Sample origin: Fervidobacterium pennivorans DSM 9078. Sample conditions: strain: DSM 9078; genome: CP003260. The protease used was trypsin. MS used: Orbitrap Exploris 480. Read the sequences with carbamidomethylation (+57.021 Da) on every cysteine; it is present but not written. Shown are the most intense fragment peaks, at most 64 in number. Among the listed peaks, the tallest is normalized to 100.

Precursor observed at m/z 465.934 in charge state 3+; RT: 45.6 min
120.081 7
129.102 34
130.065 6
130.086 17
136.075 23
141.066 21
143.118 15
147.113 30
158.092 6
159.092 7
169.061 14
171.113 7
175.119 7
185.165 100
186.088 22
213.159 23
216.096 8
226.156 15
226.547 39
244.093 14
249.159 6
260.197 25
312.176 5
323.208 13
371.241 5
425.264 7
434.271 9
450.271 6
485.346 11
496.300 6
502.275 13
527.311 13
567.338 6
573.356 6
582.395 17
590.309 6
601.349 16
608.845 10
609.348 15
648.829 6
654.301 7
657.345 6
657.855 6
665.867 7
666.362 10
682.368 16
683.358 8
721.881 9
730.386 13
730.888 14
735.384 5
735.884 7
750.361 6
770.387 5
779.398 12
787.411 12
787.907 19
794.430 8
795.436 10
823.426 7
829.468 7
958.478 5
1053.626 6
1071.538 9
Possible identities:
1. RTIMVLDAAIHR (confidence 0.90)
PTMs: none; Explained intensity: 13%; Bond coverage: 9 of 11; Observed mass: 1394.780 Da; Specificity: one end was not made by the enzyme; Order not shown by the fragments: R1-I3
Fragment ions:
158.09,y1-NH3
175.12,y1
312.18,y2
371.24,b3
425.26,y3
496.30,y4
502.28,b4
567.34,y5
573.36,a5
601.35,b5
682.37,y6
795.44,y7
829.47,b7